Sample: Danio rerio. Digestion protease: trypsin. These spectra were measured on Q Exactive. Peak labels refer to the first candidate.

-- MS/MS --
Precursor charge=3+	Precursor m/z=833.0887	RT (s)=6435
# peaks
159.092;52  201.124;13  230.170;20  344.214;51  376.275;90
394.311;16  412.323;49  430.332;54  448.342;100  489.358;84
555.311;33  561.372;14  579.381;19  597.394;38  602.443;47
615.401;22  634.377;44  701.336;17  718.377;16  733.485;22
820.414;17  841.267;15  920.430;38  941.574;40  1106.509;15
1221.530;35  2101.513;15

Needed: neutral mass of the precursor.
2496.244 Da [(m/z − 1.00728) × 3].

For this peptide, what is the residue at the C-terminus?
The residue is lysine (K).

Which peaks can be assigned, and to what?
ion	m/z
y1 +K(tmt)	376.275
y2 +I	489.358
y3 +L	602.443
y4 +M	733.485
b1 +(tmt)-N	344.214
b3 +PN	555.311
b4 +Y	718.377
b6 +DS	920.430
b7 +W	1106.509
b8 +D	1221.530
imm W	159.092
cleaved tag	230.170

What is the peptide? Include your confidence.
1) (tmt)-NPNYDSWDLDSDIMLIK(tmt): 99%

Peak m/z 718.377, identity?
Ion b4 is the peak at m/z 718.377: the first 4 residues (NPNY), charge 1+.

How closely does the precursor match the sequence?
The calculated m/z is 833.0944, so the error is -6.8 ppm.